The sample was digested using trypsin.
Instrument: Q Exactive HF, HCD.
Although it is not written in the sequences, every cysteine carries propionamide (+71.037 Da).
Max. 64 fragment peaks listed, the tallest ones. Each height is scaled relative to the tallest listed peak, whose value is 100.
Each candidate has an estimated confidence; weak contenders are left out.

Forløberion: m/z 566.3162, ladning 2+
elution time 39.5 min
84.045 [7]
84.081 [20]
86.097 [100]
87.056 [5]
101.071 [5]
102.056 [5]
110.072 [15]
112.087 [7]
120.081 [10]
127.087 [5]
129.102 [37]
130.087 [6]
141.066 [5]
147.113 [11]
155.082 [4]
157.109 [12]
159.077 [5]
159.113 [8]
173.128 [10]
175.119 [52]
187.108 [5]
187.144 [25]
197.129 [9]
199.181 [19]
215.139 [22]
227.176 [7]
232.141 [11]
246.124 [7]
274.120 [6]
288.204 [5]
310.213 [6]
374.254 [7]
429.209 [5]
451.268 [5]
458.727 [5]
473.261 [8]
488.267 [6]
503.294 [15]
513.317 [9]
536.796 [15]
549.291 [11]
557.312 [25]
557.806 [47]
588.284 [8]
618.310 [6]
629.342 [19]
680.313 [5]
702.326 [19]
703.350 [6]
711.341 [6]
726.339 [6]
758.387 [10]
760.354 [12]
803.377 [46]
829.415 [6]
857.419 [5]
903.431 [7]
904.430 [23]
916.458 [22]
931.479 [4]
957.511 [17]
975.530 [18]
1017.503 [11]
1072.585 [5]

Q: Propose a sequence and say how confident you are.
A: RPFIDEAKR 95%

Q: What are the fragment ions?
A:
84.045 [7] [imm. E-H2O]
84.081 [20] [imm. K-NH3]
86.097 [100] [imm. L/I]
87.056 [5] [unassigned]
101.071 [5] [unassigned]
102.056 [5] [imm. E]
110.072 [15] [unassigned]
112.087 [7] [imm. R-NH3]
120.081 [10] [imm. F]
127.087 [5] [unassigned]
129.102 [37] [unassigned]
130.087 [6] [unassigned]
141.066 [5] [unassigned]
147.113 [11] [unassigned]
155.082 [4] [unassigned]
157.109 [12] [y1-H2O]
159.077 [5] [unassigned]
159.113 [8] [unassigned]
173.128 [10] [unassigned]
175.119 [52] [y1]
187.108 [5] [unassigned]
187.144 [25] [unassigned]
197.129 [9] [unassigned]
199.181 [19] [unassigned]
215.139 [22] [unassigned]
227.176 [7] [unassigned]
232.141 [11] [unassigned]
246.124 [7] [unassigned]
274.120 [6] [unassigned]
288.204 [5] [unassigned]
310.213 [6] [unassigned]
374.254 [7] [y3]
429.209 [5] [unassigned]
451.268 [5] [unassigned]
458.727 [5] [unassigned]
473.261 [8] [unassigned]
488.267 [6] [y8^2]
503.294 [15] [y4]
513.317 [9] [unassigned]
536.796 [15] [unassigned]
549.291 [11] [unassigned]
557.312 [25] [p-H2O^2]
557.806 [47] [p-NH3^2]
588.284 [8] [unassigned]
618.310 [6] [y5]
629.342 [19] [b5]
680.313 [5] [unassigned]
702.326 [19] [unassigned]
703.350 [6] [unassigned]
711.341 [6] [unassigned]
726.339 [6] [unassigned]
758.387 [10] [b6]
760.354 [12] [unassigned]
803.377 [46] [unassigned]
829.415 [6] [b7]
857.419 [5] [unassigned]
903.431 [7] [unassigned]
904.430 [23] [unassigned]
916.458 [22] [unassigned]
931.479 [4] [unassigned]
957.511 [17] [b8]
975.530 [18] [y8]
1017.503 [11] [unassigned]
1072.585 [5] [unassigned]

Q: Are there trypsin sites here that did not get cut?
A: 1, on the C-terminal side of K8.

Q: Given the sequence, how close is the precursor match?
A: Calc. m/z 566.3171, error -1.6 ppm.